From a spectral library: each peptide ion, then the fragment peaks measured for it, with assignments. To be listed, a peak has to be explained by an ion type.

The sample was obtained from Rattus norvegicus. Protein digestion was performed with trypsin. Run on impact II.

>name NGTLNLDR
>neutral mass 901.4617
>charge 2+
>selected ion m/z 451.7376
mass/charge	abundance	ion
175.121	0.15	y1
255.106	0.22	b3-H2O
273.116	0.18	b3
290.141	0.11	y2
403.222	0.54	y3
500.247	0.25	b5
517.270	1.00	y4
630.356	0.78	y5
710.350	0.09	b7-H2O
731.404	0.48	y6
770.416	0.15	y7-H2O
788.421	0.22	y7
END
Conf.: 0.99

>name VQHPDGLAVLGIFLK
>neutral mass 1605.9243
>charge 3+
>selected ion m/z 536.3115
mass/charge	abundance	ion
228.133	0.17	b2
260.196	0.12	y2
270.182	0.08	int VLG
318.180	0.13	int GIF
365.194	0.45	b3
383.193	0.10	int PDGL
407.263	0.17	y3
454.231	0.08	int PDGLA
577.369	1.00	y5
634.291	0.23	b6
690.452	0.60	y6
719.384	0.16	a7
747.374	0.30	b7
789.523	0.35	y7
818.404	0.62	b8
917.487	0.23	b9
END
Conf.: 0.99

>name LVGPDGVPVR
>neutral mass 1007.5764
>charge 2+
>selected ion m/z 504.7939
mass/charge	abundance	ion
175.117	0.02	y1
185.163	0.18	a2
213.088	0.06	int PD
270.110	0.17	int GPD
270.178	0.02	b3
327.129	0.03	int GPDG
354.216	0.12	y3-NH3
369.177	0.03	int VGPD
371.240	0.37	y3
398.721	0.03	y8++
470.304	0.05	y4
527.329	0.44	y5
642.355	0.32	y6
722.382	0.02	y7-NH3
739.406	0.56	y7
779.403	0.04	y8-NH3
796.429	1.00	y8
895.492	0.09	y9
END
Conf.: 0.99